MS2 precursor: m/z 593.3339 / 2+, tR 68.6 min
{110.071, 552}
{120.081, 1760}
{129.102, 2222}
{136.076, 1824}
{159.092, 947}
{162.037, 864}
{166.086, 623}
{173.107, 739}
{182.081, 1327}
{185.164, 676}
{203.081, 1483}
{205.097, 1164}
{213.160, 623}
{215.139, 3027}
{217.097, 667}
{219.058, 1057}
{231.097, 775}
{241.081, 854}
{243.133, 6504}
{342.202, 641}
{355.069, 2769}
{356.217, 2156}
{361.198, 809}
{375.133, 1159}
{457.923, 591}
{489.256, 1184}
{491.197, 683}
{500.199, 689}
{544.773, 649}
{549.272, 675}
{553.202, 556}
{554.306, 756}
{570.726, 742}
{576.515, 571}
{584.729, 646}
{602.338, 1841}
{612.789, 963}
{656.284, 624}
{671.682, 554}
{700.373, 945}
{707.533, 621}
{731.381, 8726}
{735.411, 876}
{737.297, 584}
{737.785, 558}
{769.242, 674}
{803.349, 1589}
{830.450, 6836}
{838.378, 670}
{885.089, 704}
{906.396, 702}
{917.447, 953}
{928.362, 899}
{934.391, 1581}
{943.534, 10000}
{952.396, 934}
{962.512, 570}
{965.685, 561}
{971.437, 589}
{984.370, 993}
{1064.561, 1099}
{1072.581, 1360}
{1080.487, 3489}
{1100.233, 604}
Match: LELVELQRW, 99%
Mods: none | Share of listed intensity explained: 49% | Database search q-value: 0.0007 | Protein match: 3'-5' exoribonuclease HELZ2 (HELZ2, Q9BYK8) | Protein's organism: Homo sapiens
Ion assignments: 159.092 (immonium W) | 185.164 (LV-CO internal) | 205.097 (y1) | 213.160 (LV internal) | 215.139 (a2) | 243.133 (b2) | 342.202 (ELV internal) | 356.217 (b3) | 361.198 (y2) | 489.256 (y3) | 602.338 (y4) | 731.381 (y5) | 830.450 (y6) | 943.534 (y7) | 1072.581 (y8)

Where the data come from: Biological source: Homo sapiens. Experimental condition: strain: C8166; material: T cell line cells; treatment: uninfected; extract: HLA class I-bound peptides (W6/32 immunoprecipitation). The spectra come from peptides that were not subjected to protease digestion. The instrument in this experiment was Orbitrap Fusion Lumos.